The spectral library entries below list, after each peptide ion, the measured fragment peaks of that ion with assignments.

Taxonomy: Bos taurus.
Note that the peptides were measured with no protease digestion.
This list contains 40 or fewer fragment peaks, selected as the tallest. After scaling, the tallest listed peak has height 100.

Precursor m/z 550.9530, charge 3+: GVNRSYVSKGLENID
129.102/14 <a2>
134.045/12 <y1>
136.075/3 <imm(Y)>
247.128/3 <y2>
612.297/4
629.324/4
636.110/3
649.338/10 <a6>
677.334/14 <b6>
693.858/3 <b13-H2O²⁺>
697.388/3
748.409/7 <a7>
776.403/24 <b7>
858.420/3 <y8-NH3>
863.434/12 <b8>
880.460/6
991.527/4 <b9>
1029.551/4
1133.641/4 <a11>
1145.561/4
1161.631/7 <b11>
1248.644/5
1262.680/3 <a12>
1270.711/4
1272.666/3 <b12-H2O>
1274.611/4
1288.623/3
1290.668/18 <b12>
1316.691/7
1359.695/5
1369.680/6
1376.727/5 <a13>
1387.694/24 <b13-NH3>
1404.718/100 <b13>
1472.784/3
1477.718/3 <y13-NH3>
1489.806/14 <a14>
1500.777/4 <b14-NH3>
1517.804/10 <b14>
1680.783/5
ID confidence: near certain

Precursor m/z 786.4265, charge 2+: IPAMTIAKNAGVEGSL
110.071/15
120.080/27
129.102/56
136.075/30
169.097/21 <int(PA)>
183.148/15 <a2>
211.143/20 <b2>
215.138/34 <int(TI)>
219.133/15 <y2>
226.154/12
247.110/14
282.180/19 <b3>
300.137/15 <int(PAM)>
405.196/12 <y4>
496.256/12 <b5-H2O>
514.266/18 <b5>
698.388/14 <b7>
797.402/16
827.775/16
828.107/21
828.443/18
874.464/17 <y9>
943.671/14
945.497/42 <y10>
1046.997/16
1054.567/15
1058.576/32 <y11>
1159.627/52 <y12>
1167.655/28 <b12>
1183.608/15
1195.089/18
1290.676/28 <y13>
1296.689/24 <b13>
1361.704/39 <y14>
1440.746/34 <b15>
1458.764/57 <y15>
1553.825/14
1571.841/100 <precursor>
1851.870/14
2093.990/14
ID confidence: near certain

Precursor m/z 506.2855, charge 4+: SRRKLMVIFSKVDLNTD
120.081/6 <imm(F)>
129.102/10
134.045/9 <y1>
230.113/5
235.092/9 <y2>
618.284/7
731.367/5
843.533/4 <a7>
871.525/8 <b7>
956.615/12 <a8>
984.610/19 <b8>
1131.679/14 <b9>
1177.586/9
1200.702/8 <b10-H2O>
1218.710/11 <b10>
1235.734/9
1290.657/4
1346.803/9 <b11>
1443.826/6
1445.873/5 <b12>
1464.772/5
1465.775/7
1542.892/9 <b13-H2O>
1560.891/37 <b13>
1570.887/11
1577.860/9
1578.863/18
1645.988/16 <a14>
1657.920/15
1673.984/29 <b14>
1691.010/11
1770.999/28 <b15-NH3>
1788.026/44 <b15>
1828.062/14
1843.067/8
1871.054/29 <b16-H2O>
1889.069/6 <b16>
1908.956/38
1986.081/12
2004.095/100
ID confidence: near certain